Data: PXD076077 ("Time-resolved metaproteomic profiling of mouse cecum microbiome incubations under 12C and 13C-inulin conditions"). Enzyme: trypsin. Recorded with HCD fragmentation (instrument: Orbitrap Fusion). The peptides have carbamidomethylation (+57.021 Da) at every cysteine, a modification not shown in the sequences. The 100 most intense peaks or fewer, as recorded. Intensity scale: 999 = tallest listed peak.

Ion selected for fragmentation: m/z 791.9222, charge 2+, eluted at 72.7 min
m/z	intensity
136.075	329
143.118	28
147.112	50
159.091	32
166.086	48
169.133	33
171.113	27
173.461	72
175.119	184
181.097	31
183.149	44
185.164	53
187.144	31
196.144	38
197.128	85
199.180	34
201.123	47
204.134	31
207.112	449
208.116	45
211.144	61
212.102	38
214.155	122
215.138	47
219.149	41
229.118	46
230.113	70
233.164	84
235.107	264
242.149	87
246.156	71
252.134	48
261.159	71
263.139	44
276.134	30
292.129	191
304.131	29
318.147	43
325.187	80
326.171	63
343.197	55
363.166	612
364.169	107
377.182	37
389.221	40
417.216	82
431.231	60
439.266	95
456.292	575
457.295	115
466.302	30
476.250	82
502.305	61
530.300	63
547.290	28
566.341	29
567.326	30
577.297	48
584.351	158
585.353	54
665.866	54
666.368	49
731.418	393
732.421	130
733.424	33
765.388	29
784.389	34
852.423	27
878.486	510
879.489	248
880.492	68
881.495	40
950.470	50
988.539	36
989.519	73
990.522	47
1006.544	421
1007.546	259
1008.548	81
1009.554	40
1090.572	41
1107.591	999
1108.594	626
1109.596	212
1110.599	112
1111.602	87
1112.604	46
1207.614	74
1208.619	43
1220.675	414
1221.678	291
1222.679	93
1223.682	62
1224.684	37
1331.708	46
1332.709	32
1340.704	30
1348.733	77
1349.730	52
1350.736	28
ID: AYQITQFFQPLAR, probability 0.99
Mods: none
Formula: C75H111N19O19
Calculated monoisotopic mass: 1581.8304 Da
Explained intensity: 85%
Bond coverage: 10 of 12
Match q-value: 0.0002
Stretches of unproven order: A1-Y2, P10-L11
Marked peaks: y1 = 175.119; y2 = 246.156; y4 = 456.292; y5 = 584.351; y6 = 731.418; y7 = 878.486; y8 = 1006.544; y9 = 1107.591; y10 = 1220.675; y11 = 1348.733; b2 = 235.107; b3 = 363.166; b4 = 476.250; b5 = 577.297; b7 = 852.423; y4-NH3 = 439.266; y5-NH3 = 567.326; y7-NH3++ = 431.231; y8-NH3 = 989.519; y9-NH3 = 1090.572; y11-NH3 = 1331.708; y11-H2O++ = 665.866; a2 = 207.112; internal PL-CO = 183.149; internal IT-CO = 187.144; internal IT-H2O = 197.128; internal PL = 211.144; internal TQ-H2O = 212.102; internal QI-CO = 214.155; internal IT = 215.138; internal TQ = 230.113; internal QI = 242.149; internal QF = 276.134; internal YQ = 292.129; internal QIT-H2O = 325.187; internal QIT = 343.197; internal TQF = 377.182; imm(Y) = 136.075; a2 isotope = 208.116; b3 isotope = 364.169; y4 isotope = 457.295; y5 isotope = 585.353; y11-H2O++ isotope = 666.368; y6 isotope = 732.421; y6 2nd isotope = 733.424; y7 isotope = 879.489; y7 2nd isotope = 880.492; y7 3rd isotope = 881.495; y8-NH3 isotope = 990.522; y8 isotope = 1007.546; y8 2nd isotope = 1008.548; y8 3rd isotope = 1009.554; y9 isotope = 1108.594; y9 2nd isotope = 1109.596; y9 3rd isotope = 1110.599; y10 isotope = 1221.678; y10 2nd isotope = 1222.679; y10 3rd isotope = 1223.682; y11-NH3 isotope = 1332.709; y11 isotope = 1349.730; y11 2nd isotope = 1350.736